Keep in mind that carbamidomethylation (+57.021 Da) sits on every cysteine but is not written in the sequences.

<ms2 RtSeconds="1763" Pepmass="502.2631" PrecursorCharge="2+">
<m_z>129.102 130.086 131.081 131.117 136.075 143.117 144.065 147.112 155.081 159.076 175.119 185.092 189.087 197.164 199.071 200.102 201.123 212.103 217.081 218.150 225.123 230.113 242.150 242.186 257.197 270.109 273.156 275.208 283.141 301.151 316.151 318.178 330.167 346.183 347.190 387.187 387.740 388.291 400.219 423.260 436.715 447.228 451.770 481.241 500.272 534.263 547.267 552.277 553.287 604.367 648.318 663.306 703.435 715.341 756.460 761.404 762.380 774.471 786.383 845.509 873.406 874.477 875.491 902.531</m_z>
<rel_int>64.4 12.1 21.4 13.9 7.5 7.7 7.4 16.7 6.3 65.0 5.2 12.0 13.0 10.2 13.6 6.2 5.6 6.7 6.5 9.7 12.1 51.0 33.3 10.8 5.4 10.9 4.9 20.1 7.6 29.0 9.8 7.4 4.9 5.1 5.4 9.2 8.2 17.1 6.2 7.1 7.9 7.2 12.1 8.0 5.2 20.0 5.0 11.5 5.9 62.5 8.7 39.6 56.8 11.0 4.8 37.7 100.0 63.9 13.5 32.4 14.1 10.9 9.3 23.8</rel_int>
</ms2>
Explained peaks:
* 175.119 = y(1)
* 346.183 = y(4)
* 447.228 = y(5)
* 534.263 = y(6)
* 663.306 = y(7)
* 762.380 = y(8)
* 242.150 = b(2)
* 873.406 = y(9)-NH3
* 436.715 = y(9)-H2O 2+
* 225.123 = b(2)-NH3
* 316.151 = int(VES)
What it could be:
  LQVESTGGGR (confidence 0.99)
Elemental formula: C40H70N14O16 | Mass error: +2.2 ppm | Intensity explained: 22% | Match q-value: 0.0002 | Organism: Mycobacterium tuberculosis | Neutral mass: 1002.512 Da
Likely co-fragmented peptide: TGAAVTDIKK [z=2] - y(1) 147.112, b(2) 159.076, b(3) 230.113, y(2) 275.208, b(4) 301.151, y(3) 388.291, b(5) 400.219, y(5) 604.367, y(6) 703.435, y(7) 774.471, y(8) 845.509, y(9) 902.531

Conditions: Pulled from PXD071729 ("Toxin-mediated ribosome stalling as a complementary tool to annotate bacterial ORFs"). This sample is of Mycobacterium tuberculosis H37Rv origin. The enzyme used for digestion was trypsin. Instrument | Orbitrap Eclipse.